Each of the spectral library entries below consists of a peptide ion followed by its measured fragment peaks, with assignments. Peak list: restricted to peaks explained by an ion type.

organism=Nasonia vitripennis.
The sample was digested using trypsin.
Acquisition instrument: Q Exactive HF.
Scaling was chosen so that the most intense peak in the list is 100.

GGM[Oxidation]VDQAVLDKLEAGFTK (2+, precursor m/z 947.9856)
[147.113,20%] <y1+>
[248.160,18%] <y2+>
[262.085,42%] <b3+>
[452.249,20%] <y4+>
[523.286,22%] <y5+>
[652.332,18%] <y6+>
[675.276,14%] <b7+>
[765.416,14%] <y7+>
[767.912,12%] <y14++>
[893.517,18%] <y8+>
[915.985,100%] <precursor-CH4SO++>
[938.982,11%] <precursor-H2O++>
[939.479,16%] <precursor-NH3++>
[1008.533,27%] <y9+>
[1066.555,12%] <b11-CH4SO+>
[1121.624,52%] <y10+>
[1130.558,20%] <b11+>
[1220.694,38%] <y11+>
[1291.724,31%] <y12+>
[1419.794,13%] <y13+>
[1534.811,19%] <y14+>
Confidence in the match: 0.99

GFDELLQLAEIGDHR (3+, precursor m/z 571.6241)
[120.081,100%] <imm. F>
[175.119,15%] <y1+>
[177.102,76%] <a2+>
[199.180,22%] <internal-LL-CO>
[205.097,17%] <b2+>
[227.175,15%] <internal-LL>
[242.150,12%] <internal-LQ>
[245.076,24%] <internal-DE>
[312.177,42%] <y2+>
[320.124,11%] <b3+>
[358.160,23%] <internal-DEL>
[471.245,8%] <internal-DELL>
[484.225,16%] <y4+>
[511.257,8%] <y9-NH3++>
[576.313,8%] <y10++>
[597.306,13%] <y5+>
[726.350,17%] <y6+>
[754.883,7%] <y13++>
[797.389,34%] <y7+>
[910.472,30%] <y8+>
[1038.531,17%] <y9+>
Confidence in the match: 0.99